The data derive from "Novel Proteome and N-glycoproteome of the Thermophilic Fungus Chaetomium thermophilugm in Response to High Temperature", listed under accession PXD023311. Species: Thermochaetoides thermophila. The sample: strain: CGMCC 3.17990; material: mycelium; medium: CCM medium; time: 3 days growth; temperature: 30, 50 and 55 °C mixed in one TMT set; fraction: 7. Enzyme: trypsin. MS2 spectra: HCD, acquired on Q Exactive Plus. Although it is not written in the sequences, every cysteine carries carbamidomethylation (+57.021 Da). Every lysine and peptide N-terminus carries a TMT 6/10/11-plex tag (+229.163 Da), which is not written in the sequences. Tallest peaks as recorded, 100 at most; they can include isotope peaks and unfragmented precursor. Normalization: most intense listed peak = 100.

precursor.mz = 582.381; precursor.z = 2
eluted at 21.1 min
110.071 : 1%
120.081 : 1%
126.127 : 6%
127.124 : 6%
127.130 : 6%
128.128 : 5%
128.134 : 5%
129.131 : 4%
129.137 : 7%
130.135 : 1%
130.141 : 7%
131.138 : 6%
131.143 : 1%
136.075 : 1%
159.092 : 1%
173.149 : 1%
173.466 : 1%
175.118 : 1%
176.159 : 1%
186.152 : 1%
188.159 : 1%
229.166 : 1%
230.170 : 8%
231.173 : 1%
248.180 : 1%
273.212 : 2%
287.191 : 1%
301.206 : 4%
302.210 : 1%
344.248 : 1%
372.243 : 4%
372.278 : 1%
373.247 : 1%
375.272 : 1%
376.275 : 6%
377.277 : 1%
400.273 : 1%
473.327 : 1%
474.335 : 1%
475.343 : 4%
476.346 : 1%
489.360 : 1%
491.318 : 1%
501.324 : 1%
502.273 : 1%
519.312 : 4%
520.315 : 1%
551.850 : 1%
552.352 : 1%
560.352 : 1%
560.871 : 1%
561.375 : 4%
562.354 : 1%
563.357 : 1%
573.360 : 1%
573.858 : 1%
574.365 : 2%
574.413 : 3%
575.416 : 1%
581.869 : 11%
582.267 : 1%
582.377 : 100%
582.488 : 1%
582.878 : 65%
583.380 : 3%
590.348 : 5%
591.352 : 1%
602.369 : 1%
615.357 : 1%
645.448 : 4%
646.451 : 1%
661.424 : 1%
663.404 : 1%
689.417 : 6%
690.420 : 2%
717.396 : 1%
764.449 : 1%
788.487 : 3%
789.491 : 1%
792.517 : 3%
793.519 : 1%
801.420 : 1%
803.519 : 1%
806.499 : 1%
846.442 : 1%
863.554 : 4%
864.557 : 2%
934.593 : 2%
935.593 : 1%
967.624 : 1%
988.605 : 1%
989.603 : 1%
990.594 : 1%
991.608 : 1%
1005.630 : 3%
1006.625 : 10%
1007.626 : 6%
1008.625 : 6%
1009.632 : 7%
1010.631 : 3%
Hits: {"AAFAVVK": "very strong, 99%"}
Mods: only the fixed ones | Molecular formula: C50[13C]8H96N10[15N]2O12 | Cleavages seen: 6 of 6 | Protein match: alpha-glucosidase (CTHT_0064960, G0SG42) | Organism: Chaetomium thermophilum | Measured neutral mass: 1162.747 Da | Residues whose order the peaks leave open: none
Annotated peaks: 120.081 immonium F, 126.127 tag reporter, 127.124 tag reporter, 127.130 tag reporter, 128.128 tag reporter, 128.134 tag reporter, 129.131 tag reporter, 129.137 tag reporter, 130.135 tag reporter, 130.141 tag reporter, 131.138 tag reporter, 131.143 tag reporter, 230.170 whole tag, 231.173 whole tag isotope, 273.212 a1+, 301.206 b1+, 302.210 b1+ isotope, 344.248 a2+, 372.243 b2+, 373.247 b2+ isotope, 376.275 y1+, 377.277 y1+ isotope, 475.343 y2+, 476.346 y2+ isotope, 491.318 a3+, 519.312 b3+, 520.315 b3+ isotope, 562.354 a4+, 563.357 a4+ isotope, 574.413 y3+, 575.416 y3+ isotope, 582.377 precursor++, 582.878 precursor++ isotope, 583.380 precursor++ 2nd isotope, 590.348 b4+, 591.352 b4+ isotope, 645.448 y4+, 646.451 y4+ isotope, 661.424 a5+, 689.417 b5+, 690.420 b5+ isotope, 788.487 b6+, 789.491 b6+ isotope, 792.517 y5+, 793.519 y5+ isotope, 863.554 y6+, 864.557 y6+ isotope